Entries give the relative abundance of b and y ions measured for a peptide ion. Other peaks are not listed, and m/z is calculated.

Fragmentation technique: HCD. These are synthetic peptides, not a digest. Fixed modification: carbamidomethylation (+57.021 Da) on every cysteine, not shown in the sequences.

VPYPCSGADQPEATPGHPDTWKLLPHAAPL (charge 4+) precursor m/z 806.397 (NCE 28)
132.102;0.010 <y1>|197.128;0.142 <b2>|229.155;1.000 <y2>|300.192;0.105 <y3>|360.192;0.100 <b3>|
457.245;0.024 <b4>|508.288;0.029 <y5>|583.986;0.046 <y16+++>|605.341;0.295 <y6>|617.275;0.117 <b5>|
617.669;0.032 <y17+++>|684.362;0.049 <y19+++>|704.307;0.082 <b6>|716.713;0.212 <y20+++>|718.425;0.073 <y7>|
729.909;0.077 <y13++>|798.438;0.114 <y14++>|826.949;0.033 <y15++>|831.509;0.028 <y8>|832.366;0.401 <b8>|
875.475;0.593 <y16++>|925.999;0.186 <y17++>|947.393;0.424 <b9>|959.604;0.026 <y9>|961.518;0.338 <y18++>|
998.812;0.036 <b28+++>|1009.487;0.022 <y28+++>|1026.039;0.080 <y19++>|1074.565;0.334 <y20++>|1075.451;0.607 <b10>|
1458.810;0.122 <y13>

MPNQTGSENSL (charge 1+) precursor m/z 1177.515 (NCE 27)
471.202;1.000 <b4>|572.250;0.852 <b5>|629.271;0.266 <b6>|707.321;0.583 <y7>|716.303;0.323 <b7>|
835.379;0.398 <y8>|845.346;0.793 <b8>|949.422;0.504 <y9>|959.389;0.786 <b9>

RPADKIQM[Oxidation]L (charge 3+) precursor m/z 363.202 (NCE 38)
132.102;0.336 <y1>|254.161;0.412 <b2>|325.198;0.272 <b3>|341.206;0.072 <b6++>|440.225;1.000 <b4>|
568.320;0.246 <b5>

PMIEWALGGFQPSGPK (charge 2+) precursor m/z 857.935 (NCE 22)
147.113;0.019 <y1>|229.101;0.306 <b2>|244.166;0.039 <y2>|301.187;0.070 <y3>|342.185;0.252 <b3>|
471.227;0.400 <b4>|485.272;0.510 <y5>|613.330;0.156 <y6>|657.307;0.259 <b5>|728.344;0.380 <b6>|
743.888;0.034 <y14++>|760.399;0.125 <y7>|817.420;0.347 <y8>|841.428;0.483 <b7>|874.442;1.000 <y9>|
898.449;0.138 <b8>|955.471;0.064 <b9>|987.526;0.417 <y10>|1058.563;0.366 <y11>|1102.539;0.078 <b10>|
1230.598;0.113 <b11>|1244.642;0.244 <y12>|1373.685;0.125 <y13>|1486.769;0.062 <y14>

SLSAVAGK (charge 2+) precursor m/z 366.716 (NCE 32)
147.113;0.163 <y1>|201.123;0.287 <b2>|204.134;0.558 <y2>|275.171;0.875 <y3>|288.155;0.026 <b3>|
374.240;0.319 <y4>|445.277;0.160 <y5>|532.309;1.000 <y6>|645.393;0.022 <y7>

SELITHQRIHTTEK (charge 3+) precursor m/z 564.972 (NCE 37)
147.113;0.187 <y1>|217.082;1.000 <b2>|276.155;0.099 <y2>|330.166;0.269 <b3>|377.203;0.160 <y3>|
442.751;0.017 <y7++>|443.250;0.010 <b4>|478.251;0.183 <y4>|483.262;0.016 <b8++>|506.780;0.054 <y8++>|
539.804;0.009 <b9++>|575.310;0.281 <y9++>|608.333;0.061 <b10++>|615.310;0.099 <y5>|625.834;0.607 <y10++>|
682.376;0.366 <y11++>|728.394;0.038 <y6>|738.918;0.283 <y12++>|773.902;0.010 <b13++>|803.439;0.032 <y13++>|
884.495;0.062 <y7>|965.516;0.012 <b8>|1012.553;0.127 <y8>|1078.600;0.009 <b9>|1149.612;0.060 <y9>|
1250.660;0.056 <y10>

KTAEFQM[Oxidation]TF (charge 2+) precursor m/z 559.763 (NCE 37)
166.086;1.000 <y1>|230.150;0.115 <b2>|267.134;0.567 <y2>|289.153;0.035 <b5++>|301.187;0.052 <b3>|
353.182;0.099 <b6++>|414.169;0.048 <y3>|426.700;0.088 <b7++>|430.230;0.370 <b4>|577.298;0.506 <b5>|
705.357;0.607 <b6>|852.392;0.078 <b7>